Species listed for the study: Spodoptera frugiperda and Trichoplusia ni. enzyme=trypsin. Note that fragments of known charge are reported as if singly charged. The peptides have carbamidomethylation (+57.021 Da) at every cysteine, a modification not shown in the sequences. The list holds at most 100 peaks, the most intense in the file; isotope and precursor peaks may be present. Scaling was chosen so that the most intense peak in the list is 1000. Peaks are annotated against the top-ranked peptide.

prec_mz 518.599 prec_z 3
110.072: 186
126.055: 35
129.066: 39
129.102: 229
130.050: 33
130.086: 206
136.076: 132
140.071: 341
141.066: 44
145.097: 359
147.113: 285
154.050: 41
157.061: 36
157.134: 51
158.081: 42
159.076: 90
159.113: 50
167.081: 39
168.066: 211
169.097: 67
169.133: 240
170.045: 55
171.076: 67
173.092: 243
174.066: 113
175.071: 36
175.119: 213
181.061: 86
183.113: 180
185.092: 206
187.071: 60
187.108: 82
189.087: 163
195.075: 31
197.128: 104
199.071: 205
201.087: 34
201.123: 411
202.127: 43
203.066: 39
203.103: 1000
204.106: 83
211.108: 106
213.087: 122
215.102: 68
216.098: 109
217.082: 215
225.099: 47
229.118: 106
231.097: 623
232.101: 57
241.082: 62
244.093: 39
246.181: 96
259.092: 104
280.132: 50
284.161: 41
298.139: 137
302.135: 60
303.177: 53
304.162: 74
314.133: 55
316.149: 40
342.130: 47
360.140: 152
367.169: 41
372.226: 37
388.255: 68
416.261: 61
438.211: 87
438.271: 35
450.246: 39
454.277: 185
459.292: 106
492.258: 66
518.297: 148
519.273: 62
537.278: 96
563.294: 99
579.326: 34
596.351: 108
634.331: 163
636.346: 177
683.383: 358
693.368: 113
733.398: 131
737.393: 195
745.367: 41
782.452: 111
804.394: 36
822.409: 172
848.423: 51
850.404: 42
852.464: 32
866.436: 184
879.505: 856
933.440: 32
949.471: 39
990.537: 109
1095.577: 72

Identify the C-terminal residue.
Lysine, written K.

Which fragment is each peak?
a2 (203.103), y9 (879.505), b2 (231.097), y7 (683.383), y1 (147.113), y1-H2O (129.102), y1-NH3 (130.086), imm H (110.072), b3 (360.140), internal EVS-H2O (298.139), b2-H2O (213.087), y8 (782.452), y10-H2O (990.537), y6 (596.351), y5 (459.292), internal PVSHAA (563.294), y2 (246.181), a2 M+1 (204.106), y11 (1095.577), y4 (388.255), internal PVSHA (492.258), b2 M+1 (232.101), internal SEP (314.133), y3^2 (159.113), b3-H2O (342.130), internal SHAA (367.169), internal PVS (284.161), internal EVS (316.149), y6-NH3 (579.326)

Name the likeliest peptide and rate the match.
TEEVSEPVSHAAAVK
Confidence: 99%

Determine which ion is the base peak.
Assignment for m/z 203.103: a2, i.e. the first 2 residues (TE), charge 1+, minus CO.

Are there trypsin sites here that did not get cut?
It has none.

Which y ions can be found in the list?
y1, y2, y3, y4, y5, y6, y7, y8, y9 and y11.

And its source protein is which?
DNA-binding protein Ets97D (LOC118280318, A0A9R0ETG3, Spodoptera frugiperda), residues 188 to 202; the same sequence is also encoded elsewhere (other genes: 1).